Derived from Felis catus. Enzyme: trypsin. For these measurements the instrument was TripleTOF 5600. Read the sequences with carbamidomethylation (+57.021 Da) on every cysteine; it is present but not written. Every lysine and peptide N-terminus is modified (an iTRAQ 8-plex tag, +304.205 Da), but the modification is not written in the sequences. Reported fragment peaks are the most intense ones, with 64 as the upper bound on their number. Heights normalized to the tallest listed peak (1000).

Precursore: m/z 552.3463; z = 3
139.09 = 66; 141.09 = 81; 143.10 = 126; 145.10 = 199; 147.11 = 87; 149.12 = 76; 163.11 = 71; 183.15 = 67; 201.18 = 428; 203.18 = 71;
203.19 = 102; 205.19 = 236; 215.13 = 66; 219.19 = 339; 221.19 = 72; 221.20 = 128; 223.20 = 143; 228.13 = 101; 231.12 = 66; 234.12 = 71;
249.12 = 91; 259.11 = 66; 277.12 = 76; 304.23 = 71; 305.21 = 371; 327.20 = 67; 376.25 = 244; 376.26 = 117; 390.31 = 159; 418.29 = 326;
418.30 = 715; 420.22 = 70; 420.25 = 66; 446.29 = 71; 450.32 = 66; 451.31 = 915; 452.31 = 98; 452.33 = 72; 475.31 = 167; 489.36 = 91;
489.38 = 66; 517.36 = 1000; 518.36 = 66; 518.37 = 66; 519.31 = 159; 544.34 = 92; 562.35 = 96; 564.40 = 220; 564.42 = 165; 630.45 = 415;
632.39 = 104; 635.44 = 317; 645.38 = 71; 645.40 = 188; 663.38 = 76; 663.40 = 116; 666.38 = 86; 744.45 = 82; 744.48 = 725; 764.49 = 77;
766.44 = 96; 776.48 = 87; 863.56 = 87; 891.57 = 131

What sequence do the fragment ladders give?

Converting the precursor at m/z 552.3463 (3+) to neutral mass gives 1654.017 Da.

y ladder, read from the C-terminal end, beginning with water plus a proton (19.018):
y1 451.31: +432.29 = K(+304.21)
y2 564.40: +113.09 = L/I
y3 635.44: +71.04 = A
y4 764.49: +129.05 = E
MH+ minus the last y ion: 890.53 = residues left unassigned

b series (read from the N-terminus; start 1.007, a proton):
b1 418.30: +417.29 = L/I with the terminal +304.21
b2 517.36: +99.06 = V
b3 630.45: +113.09 = L/I
b4 744.48: +114.03 = N
b5 891.57: +147.09 = F

The peptide LVLNFEALK is the match, with a theoretical mass of 1654.028 Da. The mass differences alone cannot distinguish L from I.

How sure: high, 99%
Peak labels: 517.36: b2+, 451.31: y1+, 744.48: b4+, 418.30: b1+, 630.45: b3+, 635.44: y3+, 564.40: y2+, 390.31: a1+, 891.57: b5+, 228.13: LN internal, 249.12: FE-CO internal, 764.49: y4+, 277.12: FE internal, 259.11: FE-H2O internal